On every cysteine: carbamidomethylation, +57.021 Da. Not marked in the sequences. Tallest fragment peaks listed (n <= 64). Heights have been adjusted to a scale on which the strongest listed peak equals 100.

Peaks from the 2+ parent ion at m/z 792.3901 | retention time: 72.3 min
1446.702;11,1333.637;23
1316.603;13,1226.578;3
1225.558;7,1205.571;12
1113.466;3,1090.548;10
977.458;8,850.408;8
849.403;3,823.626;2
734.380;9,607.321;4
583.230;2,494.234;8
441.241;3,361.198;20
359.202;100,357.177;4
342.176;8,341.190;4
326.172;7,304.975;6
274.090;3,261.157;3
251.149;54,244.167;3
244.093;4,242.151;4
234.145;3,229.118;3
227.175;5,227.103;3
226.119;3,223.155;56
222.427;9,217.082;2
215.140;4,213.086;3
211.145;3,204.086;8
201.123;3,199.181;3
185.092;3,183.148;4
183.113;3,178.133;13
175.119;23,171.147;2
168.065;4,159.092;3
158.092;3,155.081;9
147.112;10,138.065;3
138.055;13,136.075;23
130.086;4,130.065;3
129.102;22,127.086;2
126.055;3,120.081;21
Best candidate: HLQDLQDLFDPSR
P(correct): 99%
Mods: none
Theoretical neutral mass: 1582.7740 Da
Precursor mass error: -5.3 ppm
Protein: Rap guanine nucleotide exchange factor (GEF) 6 (Rapgef6, Q5NCJ1)
Location: 979-991
Neutral mass: 1582.766 Da
Residues whose order the peaks leave open: L8-D10, P11-S12
Assignments:
1446.702;11 <y12>,1333.637;23 <y11>
1316.603;13 <y11-NH3>,1226.578;3 <?>
1225.558;7 <?>,1205.571;12 <y10>
1113.466;3 <?>,1090.548;10 <y9>
977.458;8 <y8>,850.408;8 <b7>
849.403;3 <y7>,823.626;2 <?>
734.380;9 <y6>,607.321;4 <b5>
583.230;2 <?>,494.234;8 <b4>
441.241;3 <?>,361.198;20 <b3-H2O>
359.202;100 <y3>,357.177;4 <LQD internal>
342.176;8 <y3-NH3>,341.190;4 <y3-H2O>
326.172;7 <?>,304.975;6 <?>
274.090;3 <?>,261.157;3 <LF internal>
251.149;54 <b2>,244.167;3 <?>
244.093;4 <QD internal>,242.151;4 <LQ internal>
234.145;3 <?>,229.118;3 <DL internal>
227.175;5 <?>,227.103;3 <?>
226.119;3 <?>,223.155;56 <a2>
222.427;9 <?>,217.082;2 <?>
215.140;4 <?>,213.086;3 <DP internal>
211.145;3 <?>,204.086;8 <?>
201.123;3 <DL-CO internal>,199.181;3 <?>
185.092;3 <PS internal>,183.148;4 <?>
183.113;3 <?>,178.133;13 <?>
175.119;23 <y1>,171.147;2 <?>
168.065;4 <?>,159.092;3 <?>
158.092;3 <y1-NH3>,155.081;9 <?>
147.112;10 <?>,138.065;3 <?>
138.055;13 <?>,136.075;23 <?>
130.086;4 <?>,130.065;3 <?>
129.102;22 <?>,127.086;2 <?>
126.055;3 <?>,120.081;21 <immonium F>

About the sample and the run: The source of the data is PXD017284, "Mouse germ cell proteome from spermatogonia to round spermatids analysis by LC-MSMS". Source organism: Mus musculus. Sample conditions: material: male germ cells; fraction: fraction 2. Proteins were digested with trypsin. Tandem mass spectra were obtained on Q Exactive HF by means of HCD fragmentation.